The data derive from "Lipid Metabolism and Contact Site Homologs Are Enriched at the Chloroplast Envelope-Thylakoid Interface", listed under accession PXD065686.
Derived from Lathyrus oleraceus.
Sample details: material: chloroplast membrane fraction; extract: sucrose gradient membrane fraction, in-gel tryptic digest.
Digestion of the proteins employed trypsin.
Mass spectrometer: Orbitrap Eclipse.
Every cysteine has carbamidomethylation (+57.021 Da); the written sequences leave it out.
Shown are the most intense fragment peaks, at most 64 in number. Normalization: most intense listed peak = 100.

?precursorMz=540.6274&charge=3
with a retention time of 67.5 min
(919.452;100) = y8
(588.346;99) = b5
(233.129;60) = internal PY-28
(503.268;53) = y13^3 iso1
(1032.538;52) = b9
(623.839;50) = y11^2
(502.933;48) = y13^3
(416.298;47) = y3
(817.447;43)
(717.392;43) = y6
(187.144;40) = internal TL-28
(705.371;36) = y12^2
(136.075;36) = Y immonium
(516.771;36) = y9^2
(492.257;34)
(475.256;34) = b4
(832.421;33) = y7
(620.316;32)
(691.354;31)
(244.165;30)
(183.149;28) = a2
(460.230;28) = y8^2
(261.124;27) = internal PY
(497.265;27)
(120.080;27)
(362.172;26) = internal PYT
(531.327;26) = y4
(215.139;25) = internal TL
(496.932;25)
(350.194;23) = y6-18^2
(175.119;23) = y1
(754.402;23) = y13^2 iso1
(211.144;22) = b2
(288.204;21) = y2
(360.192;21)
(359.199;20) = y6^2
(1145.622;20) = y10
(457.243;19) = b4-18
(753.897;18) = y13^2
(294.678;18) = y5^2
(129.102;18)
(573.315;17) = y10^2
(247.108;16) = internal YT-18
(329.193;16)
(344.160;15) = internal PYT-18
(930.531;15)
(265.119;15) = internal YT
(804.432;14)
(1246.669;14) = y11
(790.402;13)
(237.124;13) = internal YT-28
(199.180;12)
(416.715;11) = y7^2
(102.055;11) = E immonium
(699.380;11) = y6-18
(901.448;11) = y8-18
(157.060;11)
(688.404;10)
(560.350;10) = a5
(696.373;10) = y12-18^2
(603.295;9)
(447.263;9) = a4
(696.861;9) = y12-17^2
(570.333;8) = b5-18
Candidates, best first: {"LPYTLLSDEGN[Deamidated]KIR": "99%"}
Calculated monoisotopic mass: 1618.8566 Da; Precursor error: +2.3 ppm; Share of listed intensity explained: 77%; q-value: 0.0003; Source protein: Peroxiredoxin Q, chloroplastic (KIW84_040684, A0A9D5AKE0); Position in protein: 159-172; Organism: Pisum sativum; Observed mass: 1618.860 Da; Residues the ladder does not order: none